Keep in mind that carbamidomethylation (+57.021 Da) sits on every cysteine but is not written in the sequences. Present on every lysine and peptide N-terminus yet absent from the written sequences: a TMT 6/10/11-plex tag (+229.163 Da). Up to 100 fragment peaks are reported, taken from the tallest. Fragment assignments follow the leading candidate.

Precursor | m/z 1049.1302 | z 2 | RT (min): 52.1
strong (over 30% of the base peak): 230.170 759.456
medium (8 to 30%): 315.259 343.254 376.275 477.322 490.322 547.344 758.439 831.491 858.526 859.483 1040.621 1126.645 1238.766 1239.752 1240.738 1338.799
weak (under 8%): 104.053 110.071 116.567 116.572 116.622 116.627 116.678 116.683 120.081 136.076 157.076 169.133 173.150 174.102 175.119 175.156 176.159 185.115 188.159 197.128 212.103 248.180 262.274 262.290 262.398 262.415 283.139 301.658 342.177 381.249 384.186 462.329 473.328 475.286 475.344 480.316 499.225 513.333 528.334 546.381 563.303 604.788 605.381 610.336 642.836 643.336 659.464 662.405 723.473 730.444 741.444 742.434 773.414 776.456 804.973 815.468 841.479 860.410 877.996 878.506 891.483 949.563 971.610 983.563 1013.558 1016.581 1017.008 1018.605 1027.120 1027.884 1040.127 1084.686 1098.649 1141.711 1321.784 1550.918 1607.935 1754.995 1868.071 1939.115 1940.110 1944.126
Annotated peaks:
mz,ion
376.275,y1 +K
477.322,y2 +T
605.381,y3 +Q
662.405,y4 +G
759.456,y5 +P
858.526,y6 +V
971.610,y7 +I
1084.686,y8 +L
1141.711,y9 +G
1238.766,y10 +P
1550.918,y13 +PNT
1607.935,y14 +G
1754.995,y15 +F
877.996,y15^2
343.254,b1 +L
490.322,b2 +F
547.344,b3 +G
758.439,b5 +PN
859.483,b6 +T
1013.558,b8 +PG
1126.645,b9 +L
1338.799,b11 +IV
741.444,y5-18
742.434,y5-17
841.479,b6-18
1321.784,b11-17
315.259,a1
462.329,a2
730.444,a5
831.491,a6
1098.649,a9
1040.127,prec-18^2
1040.621,prec-17^2
169.133,int. VP-28
197.128,int. VP
212.103,int. PN
283.139,int. PGQ
381.249,int. PGLI
384.186,int. PGQT
480.316,int. PGLIV
120.081,imm(F)
230.170,intact tag
Ranking:
* LFGPNTPGLIVPGQTK [about even]
* LFGPNTPGIIVPGQTK [about even]
Observed mass: 2096.246 Da

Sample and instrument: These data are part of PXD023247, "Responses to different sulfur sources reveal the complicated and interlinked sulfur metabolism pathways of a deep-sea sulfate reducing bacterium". Source species: Oceanidesulfovibrio marinus. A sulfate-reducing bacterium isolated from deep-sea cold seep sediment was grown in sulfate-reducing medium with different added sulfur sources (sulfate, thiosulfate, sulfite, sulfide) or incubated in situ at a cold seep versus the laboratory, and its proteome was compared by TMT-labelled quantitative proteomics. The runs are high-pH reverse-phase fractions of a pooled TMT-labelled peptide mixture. Sample conditions: run type: fraction series; strain: CS1; material: cells. Digestion of the proteins employed trypsin. The peptide ions were fragmented by HCD; the mass spectrometer was Q Exactive Plus.